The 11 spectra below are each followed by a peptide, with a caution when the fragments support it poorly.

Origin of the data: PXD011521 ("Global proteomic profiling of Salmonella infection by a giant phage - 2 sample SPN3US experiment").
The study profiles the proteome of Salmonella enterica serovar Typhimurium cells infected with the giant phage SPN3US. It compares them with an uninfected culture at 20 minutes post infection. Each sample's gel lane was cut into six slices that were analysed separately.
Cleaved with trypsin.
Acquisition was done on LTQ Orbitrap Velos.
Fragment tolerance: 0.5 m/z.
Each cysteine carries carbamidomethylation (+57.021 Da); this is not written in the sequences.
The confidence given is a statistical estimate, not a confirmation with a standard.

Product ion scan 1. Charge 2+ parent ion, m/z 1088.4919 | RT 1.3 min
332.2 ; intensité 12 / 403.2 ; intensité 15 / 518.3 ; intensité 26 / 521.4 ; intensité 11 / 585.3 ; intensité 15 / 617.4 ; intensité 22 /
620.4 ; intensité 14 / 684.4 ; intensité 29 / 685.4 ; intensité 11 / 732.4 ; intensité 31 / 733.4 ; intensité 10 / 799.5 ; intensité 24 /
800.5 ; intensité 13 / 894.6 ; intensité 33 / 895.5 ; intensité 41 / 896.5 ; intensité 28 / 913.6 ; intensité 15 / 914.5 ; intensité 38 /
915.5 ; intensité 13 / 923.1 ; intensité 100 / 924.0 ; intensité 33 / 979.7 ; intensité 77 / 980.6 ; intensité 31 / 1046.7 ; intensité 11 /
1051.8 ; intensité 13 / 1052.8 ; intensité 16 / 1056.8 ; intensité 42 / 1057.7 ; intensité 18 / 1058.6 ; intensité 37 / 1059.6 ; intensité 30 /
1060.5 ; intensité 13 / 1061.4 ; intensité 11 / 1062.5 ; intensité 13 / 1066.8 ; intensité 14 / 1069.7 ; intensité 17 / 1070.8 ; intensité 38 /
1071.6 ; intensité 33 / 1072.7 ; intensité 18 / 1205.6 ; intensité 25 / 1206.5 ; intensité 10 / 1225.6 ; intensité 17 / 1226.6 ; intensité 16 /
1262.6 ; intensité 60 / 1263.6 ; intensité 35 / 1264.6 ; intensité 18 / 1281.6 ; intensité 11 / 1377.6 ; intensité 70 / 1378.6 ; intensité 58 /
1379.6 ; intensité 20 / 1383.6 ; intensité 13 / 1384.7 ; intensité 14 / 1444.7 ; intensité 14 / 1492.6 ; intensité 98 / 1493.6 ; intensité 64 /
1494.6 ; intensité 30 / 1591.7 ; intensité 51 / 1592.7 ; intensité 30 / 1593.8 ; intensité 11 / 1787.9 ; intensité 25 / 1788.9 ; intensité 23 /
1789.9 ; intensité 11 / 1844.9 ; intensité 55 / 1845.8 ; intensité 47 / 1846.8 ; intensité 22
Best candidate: M[Oxidation]AIGPVVDN[Deamidated]GFYYDVDLDR
Confidence in the match: near certain, 98%
Molecular formula: C97H142N22O33S
Theoretical neutral mass: 2174.9830 Da
Assignments: 403.2 is y3, 518.3 is y4, 617.4 is y5, 732.4 is y6, 895.5 is y7, 1058.6 is y8, 1205.6 is y9, 1262.6 is y10, 1377.6 is y11, 1492.6 is y12, 1591.7 is y13, 1787.9 is y15, 894.6 is y15 2+, 1844.9 is y16, 923.1 is y16 2+, 979.7 is y17 2+, 332.2 is b3, 585.3 is b6, 684.4 is b7, 799.5 is b8, 914.5 is b9, 1281.6 is b12, 1444.7 is b13, 685.4 is b7 M+1, 733.4 is y6 M+1, 800.5 is b8 M+1, 915.5 is b9 M+1, 1059.6 is y8 M+1, 1206.5 is y9 M+1, 1263.6 is y10 M+1, 1378.6 is y11 M+1, 1493.6 is y12 M+1, 1592.7 is y13 M+1, 1788.9 is y15 M+1, 1845.8 is y16 M+1

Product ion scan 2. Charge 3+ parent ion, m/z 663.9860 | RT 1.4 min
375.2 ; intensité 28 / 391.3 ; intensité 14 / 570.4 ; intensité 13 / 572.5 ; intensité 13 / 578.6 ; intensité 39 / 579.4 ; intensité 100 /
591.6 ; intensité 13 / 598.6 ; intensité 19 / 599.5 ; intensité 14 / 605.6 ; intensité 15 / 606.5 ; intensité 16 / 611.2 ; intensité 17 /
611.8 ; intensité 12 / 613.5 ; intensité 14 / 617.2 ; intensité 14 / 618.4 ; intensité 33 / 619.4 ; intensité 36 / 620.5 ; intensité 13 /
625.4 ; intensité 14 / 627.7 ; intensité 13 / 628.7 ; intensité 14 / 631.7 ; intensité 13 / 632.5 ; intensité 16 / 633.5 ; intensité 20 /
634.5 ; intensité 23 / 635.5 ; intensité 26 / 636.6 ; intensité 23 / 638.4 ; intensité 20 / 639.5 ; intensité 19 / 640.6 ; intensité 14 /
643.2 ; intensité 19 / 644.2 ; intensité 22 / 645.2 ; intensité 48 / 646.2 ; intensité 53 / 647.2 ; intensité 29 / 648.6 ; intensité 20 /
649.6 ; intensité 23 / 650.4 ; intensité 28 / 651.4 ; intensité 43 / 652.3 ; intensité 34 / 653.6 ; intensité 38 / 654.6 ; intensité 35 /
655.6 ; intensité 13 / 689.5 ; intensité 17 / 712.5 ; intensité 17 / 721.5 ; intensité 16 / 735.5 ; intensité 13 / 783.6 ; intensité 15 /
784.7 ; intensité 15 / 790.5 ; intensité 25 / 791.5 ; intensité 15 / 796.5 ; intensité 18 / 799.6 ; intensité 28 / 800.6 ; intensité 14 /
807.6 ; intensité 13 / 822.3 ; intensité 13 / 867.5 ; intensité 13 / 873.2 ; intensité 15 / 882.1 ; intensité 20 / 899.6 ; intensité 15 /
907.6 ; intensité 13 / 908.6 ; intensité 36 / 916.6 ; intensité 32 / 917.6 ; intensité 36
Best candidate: GVAYYIEASTLTAEQW[Dioxidation]R
Confidence in the match: likely, 80%
Assignments: 721.5 is y5, 822.3 is y6, 882.1 is y14 2+, 917.6 is y15 2+, 391.3 is b4, 796.5 is b7, 867.5 is b8, 635.5 is b12 2+, 735.5 is b14 2+, 799.6 is b15 2+, 908.6 is b16 2+

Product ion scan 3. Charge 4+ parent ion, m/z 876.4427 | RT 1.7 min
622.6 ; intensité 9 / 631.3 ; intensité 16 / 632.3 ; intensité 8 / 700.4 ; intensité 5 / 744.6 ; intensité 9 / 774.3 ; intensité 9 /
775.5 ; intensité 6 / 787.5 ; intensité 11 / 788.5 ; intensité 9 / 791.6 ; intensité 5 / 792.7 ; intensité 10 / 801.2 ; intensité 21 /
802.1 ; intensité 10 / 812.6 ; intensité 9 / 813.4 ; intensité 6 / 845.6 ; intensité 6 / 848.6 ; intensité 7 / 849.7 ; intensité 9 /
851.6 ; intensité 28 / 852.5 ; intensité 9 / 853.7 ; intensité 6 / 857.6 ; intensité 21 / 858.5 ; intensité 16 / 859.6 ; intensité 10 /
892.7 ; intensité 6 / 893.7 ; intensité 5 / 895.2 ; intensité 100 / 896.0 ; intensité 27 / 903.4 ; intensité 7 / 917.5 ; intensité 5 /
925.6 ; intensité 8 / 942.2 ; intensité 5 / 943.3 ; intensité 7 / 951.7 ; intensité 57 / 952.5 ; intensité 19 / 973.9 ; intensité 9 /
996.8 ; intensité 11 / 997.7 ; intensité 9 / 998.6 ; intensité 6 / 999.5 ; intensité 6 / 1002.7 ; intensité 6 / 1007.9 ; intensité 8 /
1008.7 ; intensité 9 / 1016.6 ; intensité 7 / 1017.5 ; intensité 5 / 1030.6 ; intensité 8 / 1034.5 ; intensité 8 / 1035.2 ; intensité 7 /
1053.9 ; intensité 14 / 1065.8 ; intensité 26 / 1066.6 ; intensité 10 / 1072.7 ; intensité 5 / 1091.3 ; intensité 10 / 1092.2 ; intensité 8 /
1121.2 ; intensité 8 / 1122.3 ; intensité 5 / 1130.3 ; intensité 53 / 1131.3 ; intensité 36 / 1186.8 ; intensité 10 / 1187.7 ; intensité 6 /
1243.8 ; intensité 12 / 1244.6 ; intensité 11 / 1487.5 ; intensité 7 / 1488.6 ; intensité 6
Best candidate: TEITANSADINIEDLISQEDVVVTLSHQGYVK with an M+1 precursor
Confidence in the match: toss-up, 60%
Next best: TEITAN[Deamidated]SADINIEDLISQEDVVVTLSHQGYVK, long shot, 15%; TEITANSADIN[Deamidated]IEDLISQEDVVVTLSHQGYVK, long shot, 10%
Deamidation and a 13C precursor both add about 1 Da.
Assignments for the leading candidate: 787.5 is y14 2+, 851.6 is y15 2+, 895.2 is y16 2+, 951.7 is y17 2+, 1065.8 is y19 2+, 1186.8 is y21 2+, 1243.8 is y22 2+, 1091.3 is y30 3+, 903.4 is b9, 1016.6 is b10, 1487.5 is b14, 857.6 is b16 2+, 700.4 is b7-NH3, 1130.3 is y20 2+ or b11, 1017.5 is b10 M+1, 1488.6 is b14 M+1

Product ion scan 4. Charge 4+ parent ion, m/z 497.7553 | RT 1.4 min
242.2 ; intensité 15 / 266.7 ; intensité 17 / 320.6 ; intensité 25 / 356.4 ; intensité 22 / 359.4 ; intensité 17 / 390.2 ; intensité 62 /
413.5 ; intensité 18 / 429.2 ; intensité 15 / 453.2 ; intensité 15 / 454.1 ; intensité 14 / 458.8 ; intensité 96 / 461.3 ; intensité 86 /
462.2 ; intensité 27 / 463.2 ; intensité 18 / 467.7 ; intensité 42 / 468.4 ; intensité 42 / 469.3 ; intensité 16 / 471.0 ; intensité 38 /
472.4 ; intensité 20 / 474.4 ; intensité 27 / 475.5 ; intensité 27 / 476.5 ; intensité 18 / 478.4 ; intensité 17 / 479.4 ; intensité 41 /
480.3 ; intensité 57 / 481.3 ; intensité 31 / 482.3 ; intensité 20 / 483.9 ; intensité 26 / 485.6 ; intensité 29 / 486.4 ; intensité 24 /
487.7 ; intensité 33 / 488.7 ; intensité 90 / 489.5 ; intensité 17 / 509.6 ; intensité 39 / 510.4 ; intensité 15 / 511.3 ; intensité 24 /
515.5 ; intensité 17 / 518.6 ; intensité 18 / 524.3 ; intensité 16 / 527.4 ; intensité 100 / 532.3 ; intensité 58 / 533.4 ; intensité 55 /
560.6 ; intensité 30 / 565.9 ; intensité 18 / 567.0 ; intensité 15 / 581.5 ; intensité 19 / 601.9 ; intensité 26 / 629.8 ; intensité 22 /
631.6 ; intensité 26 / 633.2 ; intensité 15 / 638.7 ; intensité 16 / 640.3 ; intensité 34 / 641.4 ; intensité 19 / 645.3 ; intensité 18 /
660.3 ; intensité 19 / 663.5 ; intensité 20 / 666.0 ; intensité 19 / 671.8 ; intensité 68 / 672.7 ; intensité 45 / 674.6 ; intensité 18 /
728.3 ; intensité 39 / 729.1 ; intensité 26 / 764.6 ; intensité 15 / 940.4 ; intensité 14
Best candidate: HYPLEADNIFAAIAATNR with an M+1 precursor
Confidence in the match: near certain, 99%
Molecular formula: C89H135N25O27
Theoretical neutral mass: 1985.9959 Da
Assignments: 390.2 is y3, 461.3 is y4, 532.3 is y5, 645.3 is y6, 467.7 is y9 2+, 524.3 is y10 2+, 581.5 is y11 2+, 674.6 is y13 2+, 511.3 is b4, 640.3 is b5, 320.6 is b5 2+, 356.4 is b6 2+, 940.4 is b8, 471.0 is b8 2+, 527.4 is b9 2+, 671.8 is b12 2+, 728.3 is b13 2+, 462.2 is y4 M+1

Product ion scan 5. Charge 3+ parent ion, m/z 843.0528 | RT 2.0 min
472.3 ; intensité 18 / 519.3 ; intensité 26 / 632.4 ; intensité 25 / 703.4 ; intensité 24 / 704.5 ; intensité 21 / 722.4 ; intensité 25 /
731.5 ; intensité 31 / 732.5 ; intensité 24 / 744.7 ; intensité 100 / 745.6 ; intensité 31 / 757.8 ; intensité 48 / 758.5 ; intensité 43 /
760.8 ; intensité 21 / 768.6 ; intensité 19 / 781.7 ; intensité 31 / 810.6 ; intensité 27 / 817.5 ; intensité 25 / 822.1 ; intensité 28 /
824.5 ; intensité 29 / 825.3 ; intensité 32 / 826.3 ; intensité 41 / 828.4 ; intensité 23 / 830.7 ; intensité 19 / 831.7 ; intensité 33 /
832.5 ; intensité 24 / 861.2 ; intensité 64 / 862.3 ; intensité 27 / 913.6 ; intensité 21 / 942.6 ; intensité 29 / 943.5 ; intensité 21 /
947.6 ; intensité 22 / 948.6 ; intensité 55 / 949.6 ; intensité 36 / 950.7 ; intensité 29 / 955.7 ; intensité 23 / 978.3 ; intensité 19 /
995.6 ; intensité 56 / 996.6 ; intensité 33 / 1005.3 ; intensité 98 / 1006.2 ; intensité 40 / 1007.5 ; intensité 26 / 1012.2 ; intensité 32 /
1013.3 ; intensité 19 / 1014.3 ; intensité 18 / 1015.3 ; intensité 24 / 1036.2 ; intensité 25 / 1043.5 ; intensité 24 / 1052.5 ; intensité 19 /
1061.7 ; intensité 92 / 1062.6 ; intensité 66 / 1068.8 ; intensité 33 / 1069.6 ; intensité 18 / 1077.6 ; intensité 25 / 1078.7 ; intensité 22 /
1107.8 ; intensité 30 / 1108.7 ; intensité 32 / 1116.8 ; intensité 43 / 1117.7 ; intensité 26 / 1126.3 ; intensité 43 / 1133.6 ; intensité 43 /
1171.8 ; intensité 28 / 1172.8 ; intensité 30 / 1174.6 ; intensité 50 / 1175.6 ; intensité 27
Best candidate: unassigned

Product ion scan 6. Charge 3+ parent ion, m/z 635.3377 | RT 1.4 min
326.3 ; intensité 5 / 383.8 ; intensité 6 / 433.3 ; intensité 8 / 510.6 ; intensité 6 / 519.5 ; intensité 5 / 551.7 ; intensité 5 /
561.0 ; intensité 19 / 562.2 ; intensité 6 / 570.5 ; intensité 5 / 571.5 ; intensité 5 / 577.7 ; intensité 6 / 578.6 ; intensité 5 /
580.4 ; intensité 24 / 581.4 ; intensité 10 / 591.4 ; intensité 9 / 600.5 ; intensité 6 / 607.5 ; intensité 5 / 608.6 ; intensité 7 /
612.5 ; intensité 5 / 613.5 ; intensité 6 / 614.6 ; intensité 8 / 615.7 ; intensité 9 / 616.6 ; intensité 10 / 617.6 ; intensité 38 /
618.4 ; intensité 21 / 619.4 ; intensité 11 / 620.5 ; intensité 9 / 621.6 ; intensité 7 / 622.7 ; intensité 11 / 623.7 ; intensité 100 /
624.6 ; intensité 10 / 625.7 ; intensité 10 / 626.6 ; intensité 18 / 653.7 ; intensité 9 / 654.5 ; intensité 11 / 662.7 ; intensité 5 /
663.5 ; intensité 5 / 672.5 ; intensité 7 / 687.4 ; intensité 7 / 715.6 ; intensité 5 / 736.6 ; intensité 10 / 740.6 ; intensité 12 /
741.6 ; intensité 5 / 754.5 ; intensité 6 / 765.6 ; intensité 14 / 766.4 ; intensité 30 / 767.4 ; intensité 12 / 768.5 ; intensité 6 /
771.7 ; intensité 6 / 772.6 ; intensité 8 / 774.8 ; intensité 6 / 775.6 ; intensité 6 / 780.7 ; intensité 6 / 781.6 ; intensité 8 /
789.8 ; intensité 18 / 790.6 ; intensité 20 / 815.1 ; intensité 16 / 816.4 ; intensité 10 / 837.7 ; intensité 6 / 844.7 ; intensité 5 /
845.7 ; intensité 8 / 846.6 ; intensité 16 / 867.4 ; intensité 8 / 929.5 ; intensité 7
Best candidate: [Acetyl]-LGIVKPWNSTWFANTK
Confidence in the match: likely, 80%
Assignments: 433.3 is y4, 580.4 is y5, 766.4 is y6, 867.4 is y7, 740.6 is y12 2+, 789.8 is y13 2+, 846.6 is y14 2+, 326.3 is b3, 736.6 is b12 2+, 561.0 is b10-H2O 2+, 581.4 is y5 M+1, 767.4 is y6 M+1

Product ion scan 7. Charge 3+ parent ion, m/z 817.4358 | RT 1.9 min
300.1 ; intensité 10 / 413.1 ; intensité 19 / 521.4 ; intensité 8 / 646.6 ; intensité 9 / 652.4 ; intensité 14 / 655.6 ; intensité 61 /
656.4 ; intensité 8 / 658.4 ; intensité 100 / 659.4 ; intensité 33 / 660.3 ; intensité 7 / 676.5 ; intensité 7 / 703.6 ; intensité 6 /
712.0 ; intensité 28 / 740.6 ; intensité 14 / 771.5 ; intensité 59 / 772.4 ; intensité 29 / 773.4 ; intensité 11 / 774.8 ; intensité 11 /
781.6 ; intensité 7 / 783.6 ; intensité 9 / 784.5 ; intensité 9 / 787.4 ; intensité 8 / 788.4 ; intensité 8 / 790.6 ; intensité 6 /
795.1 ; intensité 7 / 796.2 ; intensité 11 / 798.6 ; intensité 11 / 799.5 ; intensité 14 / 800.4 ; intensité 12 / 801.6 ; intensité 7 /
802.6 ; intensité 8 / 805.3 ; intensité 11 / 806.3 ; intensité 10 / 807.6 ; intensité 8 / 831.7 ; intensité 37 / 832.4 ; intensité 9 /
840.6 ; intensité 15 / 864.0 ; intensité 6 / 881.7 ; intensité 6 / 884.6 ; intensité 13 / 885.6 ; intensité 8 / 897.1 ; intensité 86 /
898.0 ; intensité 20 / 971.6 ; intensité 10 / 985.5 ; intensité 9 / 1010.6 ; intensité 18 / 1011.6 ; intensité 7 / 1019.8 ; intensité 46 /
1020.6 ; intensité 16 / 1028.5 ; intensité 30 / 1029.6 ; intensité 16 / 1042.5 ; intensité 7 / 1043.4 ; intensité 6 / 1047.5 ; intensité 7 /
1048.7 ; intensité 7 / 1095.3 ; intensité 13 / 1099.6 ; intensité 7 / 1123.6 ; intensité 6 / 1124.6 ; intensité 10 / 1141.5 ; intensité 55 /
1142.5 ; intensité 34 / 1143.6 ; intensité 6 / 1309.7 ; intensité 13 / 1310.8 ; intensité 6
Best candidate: [Delta:H(2)C(2)]-SGELPVDNFGVPLAGSLIPWIDK
Confidence in the match: likely, 70%
Assignments: 658.4 is y5, 771.5 is y6, 884.6 is y7, 971.6 is y8, 1028.5 is y9, 1099.6 is y10, 1309.7 is y12, 655.6 is y12 2+, 864.0 is y16 2+, 1019.8 is y19 2+, 300.1 is b3, 413.1 is b4, 985.5 is b9, 1042.5 is b10, 1141.5 is b11, 676.5 is b13 2+, 712.0 is b14 2+, 740.6 is b15 2+, 840.6 is b17 2+, 897.1 is b18 2+, 1095.3 is b21 2+, 1123.6 is b11-H2O, 774.8 is b16-H2O 2+, 831.7 is b17-H2O 2+, 1010.6 is y19-H2O 2+ or y9-H2O, 659.4 is y5 M+1, 772.4 is y6 M+1, 885.6 is y7 M+1, 1029.6 is y9 M+1, 1043.4 is b10 M+1, 1142.5 is b11 M+1, 1310.8 is y12 M+1

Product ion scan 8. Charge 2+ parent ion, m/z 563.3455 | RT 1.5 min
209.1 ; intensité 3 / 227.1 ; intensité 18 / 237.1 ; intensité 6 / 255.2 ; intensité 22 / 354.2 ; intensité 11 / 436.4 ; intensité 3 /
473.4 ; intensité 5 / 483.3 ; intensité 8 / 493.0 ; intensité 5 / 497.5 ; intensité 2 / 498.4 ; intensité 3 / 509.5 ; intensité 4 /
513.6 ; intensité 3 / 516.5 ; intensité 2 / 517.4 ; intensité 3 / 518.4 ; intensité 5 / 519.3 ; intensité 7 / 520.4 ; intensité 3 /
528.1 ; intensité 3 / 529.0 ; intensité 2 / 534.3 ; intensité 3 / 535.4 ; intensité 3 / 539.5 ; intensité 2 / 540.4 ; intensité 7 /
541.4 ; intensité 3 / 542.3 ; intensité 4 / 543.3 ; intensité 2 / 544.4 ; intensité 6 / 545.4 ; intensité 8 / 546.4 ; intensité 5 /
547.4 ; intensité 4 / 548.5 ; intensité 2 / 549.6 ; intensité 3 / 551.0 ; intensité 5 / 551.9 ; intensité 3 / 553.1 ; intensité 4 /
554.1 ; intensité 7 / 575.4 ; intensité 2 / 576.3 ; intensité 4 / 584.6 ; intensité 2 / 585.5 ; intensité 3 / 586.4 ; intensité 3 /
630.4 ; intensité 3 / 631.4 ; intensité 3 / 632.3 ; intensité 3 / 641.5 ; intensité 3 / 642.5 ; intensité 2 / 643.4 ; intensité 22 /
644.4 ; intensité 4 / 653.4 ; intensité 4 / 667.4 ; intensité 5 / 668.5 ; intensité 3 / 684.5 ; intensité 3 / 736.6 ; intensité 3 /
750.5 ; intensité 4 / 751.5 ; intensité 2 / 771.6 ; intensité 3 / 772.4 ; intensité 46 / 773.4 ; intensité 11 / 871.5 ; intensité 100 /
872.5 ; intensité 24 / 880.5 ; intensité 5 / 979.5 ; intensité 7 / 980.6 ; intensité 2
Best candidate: [Acetyl]-VIVEGINLVK
Confidence in the match: likely, 80%
Assignments: 473.4 is y4, 586.4 is y5, 643.4 is y6, 772.4 is y7, 871.5 is y8, 255.2 is b2, 354.2 is b3, 483.3 is b4, 540.4 is b5, 653.4 is b6, 880.5 is b8, 979.5 is b9, 237.1 is b2-H2O, 227.1 is a2, 541.4 is b5 M+1, 644.4 is y6 M+1, 773.4 is y7 M+1, 872.5 is y8 M+1, 980.6 is b9 M+1

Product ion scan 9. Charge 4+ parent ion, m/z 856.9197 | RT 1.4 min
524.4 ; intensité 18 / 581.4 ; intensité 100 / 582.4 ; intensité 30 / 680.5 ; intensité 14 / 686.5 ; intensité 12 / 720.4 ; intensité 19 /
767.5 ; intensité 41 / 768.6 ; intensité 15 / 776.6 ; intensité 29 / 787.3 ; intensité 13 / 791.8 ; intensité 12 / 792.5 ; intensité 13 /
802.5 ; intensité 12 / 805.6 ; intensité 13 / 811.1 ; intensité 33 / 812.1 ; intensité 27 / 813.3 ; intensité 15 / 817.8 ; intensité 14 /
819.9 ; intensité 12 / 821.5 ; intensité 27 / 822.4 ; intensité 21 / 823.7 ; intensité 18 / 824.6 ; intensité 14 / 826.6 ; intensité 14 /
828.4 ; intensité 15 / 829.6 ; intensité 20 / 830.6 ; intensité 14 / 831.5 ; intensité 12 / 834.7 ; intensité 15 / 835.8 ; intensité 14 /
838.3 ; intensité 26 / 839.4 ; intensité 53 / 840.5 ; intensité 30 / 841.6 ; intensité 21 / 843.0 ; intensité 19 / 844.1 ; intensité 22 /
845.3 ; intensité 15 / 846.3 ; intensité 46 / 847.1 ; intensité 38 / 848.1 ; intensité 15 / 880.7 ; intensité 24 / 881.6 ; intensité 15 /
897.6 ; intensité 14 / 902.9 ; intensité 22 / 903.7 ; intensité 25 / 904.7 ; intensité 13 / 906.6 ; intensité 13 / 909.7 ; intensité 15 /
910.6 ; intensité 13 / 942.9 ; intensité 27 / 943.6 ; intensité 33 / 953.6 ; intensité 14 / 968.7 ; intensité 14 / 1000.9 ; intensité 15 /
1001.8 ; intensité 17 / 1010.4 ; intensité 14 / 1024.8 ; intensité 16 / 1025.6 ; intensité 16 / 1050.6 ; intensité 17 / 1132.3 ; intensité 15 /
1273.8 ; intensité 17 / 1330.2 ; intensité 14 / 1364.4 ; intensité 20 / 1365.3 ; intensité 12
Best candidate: LEYQWTNNIGDANTIGTRPDN[Deamidated]GLLSVGVSYR
Confidence in the match: very likely, 90%
Molecular formula: C149H230N42O51
Theoretical neutral mass: 3423.6695 Da
Assignments: 524.4 is y4, 581.4 is y5, 680.5 is y6, 767.5 is y7, 1050.6 is y10, 846.3 is y16 2+, 953.6 is y18 2+, 1132.3 is y22 2+, 720.4 is b5, 821.5 is b6, 811.1 is b14 2+, 1024.8 is b18 2+, 582.4 is y5 M+1, 768.6 is y7 M+1

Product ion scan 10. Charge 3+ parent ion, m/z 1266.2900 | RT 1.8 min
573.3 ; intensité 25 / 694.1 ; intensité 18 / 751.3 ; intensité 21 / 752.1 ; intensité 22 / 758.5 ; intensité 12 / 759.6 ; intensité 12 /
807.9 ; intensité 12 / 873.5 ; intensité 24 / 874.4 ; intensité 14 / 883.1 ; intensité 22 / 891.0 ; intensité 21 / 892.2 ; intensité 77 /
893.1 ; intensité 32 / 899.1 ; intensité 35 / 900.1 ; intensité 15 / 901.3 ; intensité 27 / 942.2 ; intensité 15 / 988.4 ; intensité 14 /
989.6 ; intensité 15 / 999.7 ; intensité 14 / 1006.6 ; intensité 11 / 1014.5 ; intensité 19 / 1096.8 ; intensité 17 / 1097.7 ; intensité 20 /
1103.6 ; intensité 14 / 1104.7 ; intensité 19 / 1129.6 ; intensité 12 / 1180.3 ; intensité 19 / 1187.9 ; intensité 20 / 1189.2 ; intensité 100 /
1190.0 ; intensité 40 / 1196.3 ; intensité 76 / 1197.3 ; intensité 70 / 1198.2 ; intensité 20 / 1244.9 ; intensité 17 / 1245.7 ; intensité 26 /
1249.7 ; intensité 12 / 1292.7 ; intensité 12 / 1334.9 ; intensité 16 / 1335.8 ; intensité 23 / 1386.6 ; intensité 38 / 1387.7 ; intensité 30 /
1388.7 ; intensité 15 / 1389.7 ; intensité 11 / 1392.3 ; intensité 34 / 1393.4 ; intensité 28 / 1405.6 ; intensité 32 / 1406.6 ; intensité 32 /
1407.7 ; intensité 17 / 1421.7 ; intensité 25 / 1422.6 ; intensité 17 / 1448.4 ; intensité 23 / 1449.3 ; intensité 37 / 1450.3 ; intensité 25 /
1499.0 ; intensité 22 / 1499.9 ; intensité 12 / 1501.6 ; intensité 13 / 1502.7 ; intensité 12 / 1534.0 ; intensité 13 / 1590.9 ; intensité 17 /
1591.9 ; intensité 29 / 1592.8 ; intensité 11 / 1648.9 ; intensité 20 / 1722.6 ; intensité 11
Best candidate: GVQAM[Oxidation]LDAVIDYLPSPVDVP[Oxidation]AINGILDDGKDTPAER
Confidence in the match: long shot, 30%
Assignments: 573.3 is y5, 873.5 is y8, 988.4 is y9, 1103.6 is y10, 1386.6 is y13, 1006.6 is y19 2+, 1104.7 is y21 2+, 1196.3 is y23 2+, 1334.9 is y25 2+, 1392.3 is y26 2+, 1534.0 is y29 2+, 901.3 is b9, 1014.5 is b10, 1129.6 is b11, 1292.7 is b12, 1405.6 is b13 or b27 2+, 874.4 is y8 M+1

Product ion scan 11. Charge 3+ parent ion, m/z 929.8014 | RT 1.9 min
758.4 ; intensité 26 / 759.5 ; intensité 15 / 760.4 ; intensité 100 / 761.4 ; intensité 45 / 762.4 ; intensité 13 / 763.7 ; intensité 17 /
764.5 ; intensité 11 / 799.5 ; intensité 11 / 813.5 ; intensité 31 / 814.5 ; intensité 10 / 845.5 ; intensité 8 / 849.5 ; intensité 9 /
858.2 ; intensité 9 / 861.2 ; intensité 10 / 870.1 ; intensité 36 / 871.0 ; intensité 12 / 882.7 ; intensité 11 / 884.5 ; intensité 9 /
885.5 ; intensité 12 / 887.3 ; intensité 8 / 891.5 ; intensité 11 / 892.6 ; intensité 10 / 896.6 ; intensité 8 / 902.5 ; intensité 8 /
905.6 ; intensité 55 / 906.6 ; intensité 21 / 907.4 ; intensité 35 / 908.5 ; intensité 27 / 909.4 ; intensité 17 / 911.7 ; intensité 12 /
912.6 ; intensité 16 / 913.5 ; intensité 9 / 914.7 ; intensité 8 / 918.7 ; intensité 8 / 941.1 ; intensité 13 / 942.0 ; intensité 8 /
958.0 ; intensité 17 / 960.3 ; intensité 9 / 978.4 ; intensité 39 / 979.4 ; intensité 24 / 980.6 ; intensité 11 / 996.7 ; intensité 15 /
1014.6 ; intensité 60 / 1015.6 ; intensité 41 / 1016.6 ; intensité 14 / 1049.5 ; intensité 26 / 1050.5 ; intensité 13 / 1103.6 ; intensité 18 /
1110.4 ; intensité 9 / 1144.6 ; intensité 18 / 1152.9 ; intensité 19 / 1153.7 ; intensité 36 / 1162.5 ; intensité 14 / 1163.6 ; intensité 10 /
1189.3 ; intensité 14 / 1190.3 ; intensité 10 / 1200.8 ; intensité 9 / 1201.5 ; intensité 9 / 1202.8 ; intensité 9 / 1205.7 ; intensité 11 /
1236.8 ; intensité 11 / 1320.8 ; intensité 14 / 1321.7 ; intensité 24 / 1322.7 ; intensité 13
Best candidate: unidentified